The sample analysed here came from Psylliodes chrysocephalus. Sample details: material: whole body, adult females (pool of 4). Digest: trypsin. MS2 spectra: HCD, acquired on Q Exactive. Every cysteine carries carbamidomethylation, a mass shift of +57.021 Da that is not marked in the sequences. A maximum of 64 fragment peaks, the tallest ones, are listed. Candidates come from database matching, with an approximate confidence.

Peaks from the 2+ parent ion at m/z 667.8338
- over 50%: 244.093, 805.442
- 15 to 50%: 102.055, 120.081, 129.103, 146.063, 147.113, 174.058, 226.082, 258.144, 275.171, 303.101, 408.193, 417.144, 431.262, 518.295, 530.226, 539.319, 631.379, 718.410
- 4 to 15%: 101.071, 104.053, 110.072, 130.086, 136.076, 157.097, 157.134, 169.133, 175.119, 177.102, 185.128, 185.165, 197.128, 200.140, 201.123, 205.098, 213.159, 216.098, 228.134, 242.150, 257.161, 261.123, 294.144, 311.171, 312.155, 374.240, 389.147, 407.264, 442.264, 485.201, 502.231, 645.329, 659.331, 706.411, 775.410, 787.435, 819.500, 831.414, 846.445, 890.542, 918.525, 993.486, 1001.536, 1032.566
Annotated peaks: 147.113: y1 +K, 275.171: y2 +Q, 374.240: y3 +V, 431.262: y4 +G, 518.295: y5 +S, 631.379: y6 +L, 718.410: y7 +S, 805.442: y8 +S, 918.525: y9 +I, 1032.566: y10 +N, 174.058: b1 +(ac)-M, 303.101: b2 +E, 417.144: b3 +N, 530.226: b4 +I, 129.103: y1-H2O, 130.086: y1-NH3, 257.161: y2-H2O, 258.144: y2-NH3, 787.435: y8-H2O, 146.063: a1, 389.147: a3, 502.231: a4, 157.097: int(GV), 200.140: int(NI-CO), 201.123: int(IS), 216.098: int(EN-CO), 226.082: int(EN-H2O), 228.134: int(NI), 244.093: int(EN), 101.071: imm. Q, 102.055: imm. E, 104.053: imm. M
Plausible peptides:
1. (ac)-MENISSLSGVQK (near certain)
Modifications: acetylation on the N-terminus; Calculated mass: 1333.6548 Da; Error: -1.3 ppm; Intensity explained: 69%; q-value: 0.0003; Organism: Psylliodes chrysocephalus; Neutral mass: 1333.653 Da